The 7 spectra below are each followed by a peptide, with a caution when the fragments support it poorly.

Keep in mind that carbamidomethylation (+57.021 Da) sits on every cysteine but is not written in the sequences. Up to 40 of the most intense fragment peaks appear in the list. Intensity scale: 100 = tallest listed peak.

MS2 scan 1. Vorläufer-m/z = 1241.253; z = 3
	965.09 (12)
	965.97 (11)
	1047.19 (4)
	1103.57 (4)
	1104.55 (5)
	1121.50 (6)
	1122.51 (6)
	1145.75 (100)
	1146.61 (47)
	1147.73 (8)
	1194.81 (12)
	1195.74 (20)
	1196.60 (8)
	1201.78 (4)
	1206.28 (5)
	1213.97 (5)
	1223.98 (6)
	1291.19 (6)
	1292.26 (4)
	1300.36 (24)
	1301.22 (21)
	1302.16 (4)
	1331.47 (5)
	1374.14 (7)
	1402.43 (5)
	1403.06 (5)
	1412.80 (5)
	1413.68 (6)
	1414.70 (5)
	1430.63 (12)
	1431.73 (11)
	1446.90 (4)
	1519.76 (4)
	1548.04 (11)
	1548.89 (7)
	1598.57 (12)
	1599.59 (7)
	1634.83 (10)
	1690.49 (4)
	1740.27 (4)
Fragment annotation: y17^2 (965.09); y20^2 (1145.75); y21^2 (1194.81); y23^2 (1300.36); y25^2 (1402.43); y28^2 (1548.04); y29^2 (1598.57); y31^2 (1690.49); b13 (1331.47); b14 (1430.63); b11-H2O (1103.57); b11-NH3 (1104.55); b14-H2O (1412.80); b14-NH3 (1413.68); b14-NH3 iso1 (1414.70); b14 iso1 (1431.73)
Shortlist:
1. QLVLATGM(+15.99)SGFPIVPTYPGSESFQGTQCHSSEYK via the M+2 peak [0.80]
2. QLVLATGM(+15.99)SGFPIVPTYPGSESFQ(+0.98)GTQCHSSEYK via the M+1 peak [0.05]
3. none of these [0.15]

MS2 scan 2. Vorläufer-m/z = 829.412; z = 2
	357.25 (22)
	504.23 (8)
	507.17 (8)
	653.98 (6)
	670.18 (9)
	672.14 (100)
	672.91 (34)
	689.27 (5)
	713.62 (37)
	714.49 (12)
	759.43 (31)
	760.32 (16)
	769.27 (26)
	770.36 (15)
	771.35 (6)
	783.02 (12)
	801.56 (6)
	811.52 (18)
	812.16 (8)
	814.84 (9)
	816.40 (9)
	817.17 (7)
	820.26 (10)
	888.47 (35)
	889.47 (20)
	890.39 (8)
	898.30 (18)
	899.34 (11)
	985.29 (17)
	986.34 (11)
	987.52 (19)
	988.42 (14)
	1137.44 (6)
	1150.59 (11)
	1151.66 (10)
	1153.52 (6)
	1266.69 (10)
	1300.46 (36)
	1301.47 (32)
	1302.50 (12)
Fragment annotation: y3 (357.25); y4 (504.23); y7 (759.43); y8 (888.47); y9 (987.52); y10 (1150.59); b4 (507.17); b5 (670.18); b6 (769.27); b7 (898.30); b8 (985.29); b10 (1153.52); b11 (1300.46); y7 iso1 (760.32); b6 iso1 (770.36); y8 iso1 (889.47); b7 iso1 (899.34); b8 iso1 (986.34); y9 iso1 (988.42); y10 iso1 (1151.66); b11 iso1 (1301.47)
Shortlist:
1. DYLDYVESPAFPLK via the M+1 peak [0.99]
Chemical formula: C79H113N15O24; Intensity explained: 55%; Bond coverage: 7 of 13

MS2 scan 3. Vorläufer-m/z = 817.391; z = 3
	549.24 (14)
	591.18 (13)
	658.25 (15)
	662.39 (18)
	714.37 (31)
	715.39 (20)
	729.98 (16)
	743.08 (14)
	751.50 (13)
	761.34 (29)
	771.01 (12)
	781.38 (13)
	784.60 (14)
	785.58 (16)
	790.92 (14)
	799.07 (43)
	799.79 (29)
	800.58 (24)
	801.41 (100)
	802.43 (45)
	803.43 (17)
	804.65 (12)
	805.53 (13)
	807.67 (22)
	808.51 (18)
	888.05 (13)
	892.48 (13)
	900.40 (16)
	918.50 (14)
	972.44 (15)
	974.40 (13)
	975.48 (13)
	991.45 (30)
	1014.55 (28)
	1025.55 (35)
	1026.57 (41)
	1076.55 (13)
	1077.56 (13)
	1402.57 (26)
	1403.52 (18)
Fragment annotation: y6 (714.37); y7 (801.41); y8 (900.40); y9 (1014.55); y13^2 (729.98); y16^2 (918.50); b6 (761.34); b7 (892.48); b8 (991.45); y7 iso1 (802.43)
Shortlist:
1. EQINEFMVDDDVNVSPQTLQK via the M+1 peak [0.90]
Chemical formula: C104H165N27O39S; Intensity explained: 37%; Bond coverage: 8 of 20

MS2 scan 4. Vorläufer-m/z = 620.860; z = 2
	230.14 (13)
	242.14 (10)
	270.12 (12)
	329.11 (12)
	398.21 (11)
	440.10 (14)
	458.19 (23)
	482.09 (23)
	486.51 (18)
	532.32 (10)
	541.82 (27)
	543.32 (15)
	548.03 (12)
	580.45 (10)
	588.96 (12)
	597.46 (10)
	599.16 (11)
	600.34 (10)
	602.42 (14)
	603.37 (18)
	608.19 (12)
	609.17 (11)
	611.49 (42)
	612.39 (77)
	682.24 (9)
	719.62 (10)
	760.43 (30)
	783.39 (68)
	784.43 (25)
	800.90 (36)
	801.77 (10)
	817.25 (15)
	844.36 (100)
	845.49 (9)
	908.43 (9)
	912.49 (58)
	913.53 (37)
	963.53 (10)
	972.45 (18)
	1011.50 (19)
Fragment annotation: y7 (783.39); y8 (912.49); y9 (1011.50); y10^2 (541.82); b3 (230.14); b4 (329.11); b5-H2O (440.10); b5 or y4 (458.19); precursor-H2O^2 (611.49); y7 iso1 (784.43); y8 iso1 (913.53)
Shortlist:
1. SAAVEPVEVLVK [0.75]
2. none of these [0.25]

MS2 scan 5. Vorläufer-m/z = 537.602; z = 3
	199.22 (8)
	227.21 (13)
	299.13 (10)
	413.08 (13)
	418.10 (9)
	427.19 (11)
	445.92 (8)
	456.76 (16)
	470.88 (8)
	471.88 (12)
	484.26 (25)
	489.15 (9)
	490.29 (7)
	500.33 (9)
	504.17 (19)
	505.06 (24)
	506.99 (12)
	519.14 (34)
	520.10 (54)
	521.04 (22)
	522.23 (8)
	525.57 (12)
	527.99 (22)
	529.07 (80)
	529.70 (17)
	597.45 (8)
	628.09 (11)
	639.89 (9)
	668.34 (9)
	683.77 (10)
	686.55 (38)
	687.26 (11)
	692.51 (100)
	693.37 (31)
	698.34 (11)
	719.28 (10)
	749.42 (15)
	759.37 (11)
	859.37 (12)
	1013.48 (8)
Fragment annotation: y3 (413.08); y4 (484.26); y5 (597.45); y6 (668.34); y8^2 (456.76); y12^2 (686.55); b6 (698.34); b8^2 (471.88); b9 (1013.48); y5^2 or y8-H2O^3 (299.13)
Shortlist:
1. THACVEPFAIATHR via the M+1 peak [0.99]
Chemical formula: C70H108N22O20S; Intensity explained: 20%; Bond coverage: 6 of 13

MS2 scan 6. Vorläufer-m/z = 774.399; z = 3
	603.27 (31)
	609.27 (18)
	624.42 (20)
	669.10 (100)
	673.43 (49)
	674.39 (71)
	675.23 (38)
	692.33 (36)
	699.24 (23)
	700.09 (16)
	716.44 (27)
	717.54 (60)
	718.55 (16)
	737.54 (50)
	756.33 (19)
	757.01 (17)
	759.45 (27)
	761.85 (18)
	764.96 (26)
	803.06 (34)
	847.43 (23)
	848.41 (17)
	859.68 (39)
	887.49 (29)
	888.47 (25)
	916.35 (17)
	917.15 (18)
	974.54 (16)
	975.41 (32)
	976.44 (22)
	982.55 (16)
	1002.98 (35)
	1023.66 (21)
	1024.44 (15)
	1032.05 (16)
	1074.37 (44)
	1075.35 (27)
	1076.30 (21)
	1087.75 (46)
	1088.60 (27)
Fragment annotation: y5 (603.27); y6 (716.44); y7 (847.43); y8 (975.41); y11^2 (669.10); y12^2 (717.54); y17^2 (1032.05); b6 (759.45); b7 (887.49); b11^2 (673.43); b12^2 (737.54); b13^2 (803.06); b14^2 (859.68); b17^2 (1023.66); b18^2 (1087.75); y8 iso1 (976.44)
Shortlist:
1. TRPYLQQPDFVQMLNDVQK via the M+1 peak [0.99]
Chemical formula: C103H162N28O31S; Intensity explained: 50%; Bond coverage: 10 of 18

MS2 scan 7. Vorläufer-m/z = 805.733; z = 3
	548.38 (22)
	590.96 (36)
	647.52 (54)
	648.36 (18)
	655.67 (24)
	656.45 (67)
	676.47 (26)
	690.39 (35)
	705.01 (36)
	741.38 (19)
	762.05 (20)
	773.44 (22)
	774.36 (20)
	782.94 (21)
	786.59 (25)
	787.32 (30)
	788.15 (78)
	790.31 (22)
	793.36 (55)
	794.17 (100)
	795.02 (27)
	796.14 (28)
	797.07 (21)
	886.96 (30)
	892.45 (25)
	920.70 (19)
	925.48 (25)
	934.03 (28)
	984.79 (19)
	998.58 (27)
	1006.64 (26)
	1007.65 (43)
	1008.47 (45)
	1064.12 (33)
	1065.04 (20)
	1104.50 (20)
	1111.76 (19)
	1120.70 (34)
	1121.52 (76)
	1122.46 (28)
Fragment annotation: y4 (548.38); y5 (676.47); y7 (892.45); y8 (1006.64); y9 (1121.52); b11^2 (590.96); b12^2 (647.52); b13^2 (705.01); b14^2 (762.05); b17^2 (934.03); b18^2 (1007.65); b19^2 (1064.12); b20^2 (1120.70); y9-NH3 (1104.50); b18-H2O^2 (998.58); b20-H2O^2 (1111.76); y9 iso1 (1122.46)
Shortlist:
1. EVLQAMHADANLDNSEQFLLR via the M+1 peak [0.90]
Chemical formula: C103H164N30O35S; Intensity explained: 42%; Bond coverage: 9 of 20

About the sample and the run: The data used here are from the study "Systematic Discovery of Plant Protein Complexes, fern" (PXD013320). organism=Ceratopteris richardii. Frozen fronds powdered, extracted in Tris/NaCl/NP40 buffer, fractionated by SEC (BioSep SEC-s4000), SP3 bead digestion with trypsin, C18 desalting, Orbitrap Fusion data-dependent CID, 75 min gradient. The proteins had been digested by trypsin. Instrument used: Orbitrap Fusion. Fragment masses are of low resolution, good to about 0.5 m/z.